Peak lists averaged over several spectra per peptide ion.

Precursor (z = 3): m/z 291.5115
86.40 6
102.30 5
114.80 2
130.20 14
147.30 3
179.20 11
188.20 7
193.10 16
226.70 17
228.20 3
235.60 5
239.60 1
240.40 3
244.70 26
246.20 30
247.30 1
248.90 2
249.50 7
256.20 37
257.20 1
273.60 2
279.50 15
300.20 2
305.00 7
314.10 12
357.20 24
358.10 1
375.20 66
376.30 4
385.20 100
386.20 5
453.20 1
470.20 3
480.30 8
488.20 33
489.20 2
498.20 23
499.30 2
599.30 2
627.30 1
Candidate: RVEIEVK (medium, 75%); alternatively GKAQLEVK (very low, 25%)
Peaks accounted for (first sequence): 188.20 (y3++) | 193.10 (b3++) | 235.60 (y4-H2O++) | 244.70 (y4++) | 246.20 (y2) | 256.20 (b2) | 300.20 (y5-H2O++) | 314.10 (b5++) | 357.20 (a3 or y3-H2O) | 375.20 (y3) | 376.30 (y3 13C) | 385.20 (b3) | 386.20 (b3 13C) | 480.30 (b4-H2O) | 488.20 (y4) | 489.20 (y4 13C) | 498.20 (b4) | 499.30 (b4 13C) | 627.30 (b5)

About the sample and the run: Taxon: Escherichia coli. MS/MS fragmentation: CID. The fragment scans are low resolution (about ±0.5 m/z).